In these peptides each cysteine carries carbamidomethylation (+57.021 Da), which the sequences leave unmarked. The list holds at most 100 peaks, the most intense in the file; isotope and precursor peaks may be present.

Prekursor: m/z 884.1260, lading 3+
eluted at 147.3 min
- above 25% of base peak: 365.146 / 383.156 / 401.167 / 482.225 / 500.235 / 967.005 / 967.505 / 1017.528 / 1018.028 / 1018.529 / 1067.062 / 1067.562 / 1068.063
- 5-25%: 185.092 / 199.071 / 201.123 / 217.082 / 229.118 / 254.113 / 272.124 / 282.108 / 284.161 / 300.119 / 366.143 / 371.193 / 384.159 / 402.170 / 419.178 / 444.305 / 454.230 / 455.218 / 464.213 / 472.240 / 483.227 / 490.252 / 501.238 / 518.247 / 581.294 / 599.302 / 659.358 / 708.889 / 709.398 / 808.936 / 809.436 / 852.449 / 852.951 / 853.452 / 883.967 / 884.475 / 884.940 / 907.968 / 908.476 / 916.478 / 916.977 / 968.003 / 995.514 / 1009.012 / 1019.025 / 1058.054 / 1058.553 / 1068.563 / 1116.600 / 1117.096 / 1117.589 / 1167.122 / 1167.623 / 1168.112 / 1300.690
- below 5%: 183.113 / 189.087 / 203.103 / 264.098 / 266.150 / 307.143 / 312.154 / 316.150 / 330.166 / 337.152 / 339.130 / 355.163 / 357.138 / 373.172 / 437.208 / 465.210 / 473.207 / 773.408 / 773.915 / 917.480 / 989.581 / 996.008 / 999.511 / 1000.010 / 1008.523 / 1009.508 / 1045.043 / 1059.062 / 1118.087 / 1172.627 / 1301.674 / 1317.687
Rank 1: ESTTVVTTQSAEVGAAETTLTELRR - 0.99
Precursor error: +3.9 ppm
Matched intensity: 77%
From protein: Keratin, type I cytoskeletal 18 (KRT18, P05783)
Protein positions: 277-301
Measured neutral mass: 2649.356 Da
Residues whose order the peaks leave open: E1-S2, G14-E17, T18-E22, L23-R25
Matched peaks:
183.11 → TV-H2O internal
185.09 → TT-H2O internal
189.09 → a2
199.07 → b2-H2O
201.12 → TV internal
203.10 → TT internal
217.08 → b2
229.12 → EV internal
254.11 → AAE-H2O internal
272.12 → AAE internal
300.12 → b3-H2O
373.17 → AAET internal
401.17 → b4-H2O
402.17 → b4-H2O M+1
419.18 → b4
444.31 → y3
490.25 → a5
500.24 → b5-H2O
501.24 → b5-H2O M+1
518.25 → b5
599.30 → b6-H2O
659.36 → y12 2+
708.89 → y13 2+
773.41 → y14 2+
773.92 → y14 2+ M+1
808.94 → y15 2+
809.44 → y15 2+ M+1
852.45 → y16 2+
852.95 → y16 2+ M+1
853.45 → y16 2+ M+2
907.97 → y17-NH3 2+
908.48 → y17-NH3 2+ M+1
916.48 → y17 2+
916.98 → y17 2+ M+1
917.48 → y17 2+ M+2
967.01 → y18 2+
967.51 → y18 2+ M+1
968.00 → y18 2+ M+2
989.58 → y8
1008.52 → y19-H2O 2+
1009.01 → y19-NH3 2+
1009.51 → y19-NH3 2+ M+1
1017.53 → y19 2+
1018.03 → y19 2+ M+1
1018.53 → y19 2+ M+2
1019.03 → y19 2+ M+3
1058.05 → y20-H2O 2+
1058.55 → y20-NH3 2+
1059.06 → y20-NH3 2+ M+1
1067.06 → y20 2+
1067.56 → y20 2+ M+1
1068.06 → y20 2+ M+2
1068.56 → y20 2+ M+3
1116.60 → y21 2+
1117.10 → y21 2+ M+1
1117.59 → y21 2+ M+2
1118.09 → y21 2+ M+3
1167.12 → y22 2+
1167.62 → y22 2+ M+1
1172.63 → y10-NH3
1300.69 → y12-NH3

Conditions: The sample was obtained from Homo sapiens. The method of fragmentation was HCD.